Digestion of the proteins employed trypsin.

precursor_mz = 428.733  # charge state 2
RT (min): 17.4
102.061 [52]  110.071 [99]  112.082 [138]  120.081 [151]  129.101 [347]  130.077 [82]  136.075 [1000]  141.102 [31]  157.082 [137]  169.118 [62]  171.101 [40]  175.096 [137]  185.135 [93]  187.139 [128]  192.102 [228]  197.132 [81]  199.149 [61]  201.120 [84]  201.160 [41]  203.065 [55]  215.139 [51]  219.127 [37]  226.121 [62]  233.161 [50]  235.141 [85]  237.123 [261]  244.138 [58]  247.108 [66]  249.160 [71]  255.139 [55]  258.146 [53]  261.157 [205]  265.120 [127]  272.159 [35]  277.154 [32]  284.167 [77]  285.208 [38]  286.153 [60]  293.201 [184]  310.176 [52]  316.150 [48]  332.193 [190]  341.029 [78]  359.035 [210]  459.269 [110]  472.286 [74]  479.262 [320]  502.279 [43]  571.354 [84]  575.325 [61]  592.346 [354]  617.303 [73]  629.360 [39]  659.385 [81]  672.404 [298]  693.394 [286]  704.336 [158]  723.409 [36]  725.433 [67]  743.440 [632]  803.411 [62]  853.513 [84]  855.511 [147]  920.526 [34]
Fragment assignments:
261.157,y2+
332.193,y3+
479.262,y4+
592.346,y5+
693.394,y6+
265.120,b2+
575.325,y5-NH3+
247.108,b2-H2O+
237.123,a2+
120.081,immonium F
136.075,immonium Y
Suggested sequence: YTIFANK 99%
Mods: none
Theoretical neutral mass: 855.4491 Da
Matched intensity: 37%
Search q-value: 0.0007
Observed mass: 855.451 Da
Residues whose order the peaks leave open: N6-K7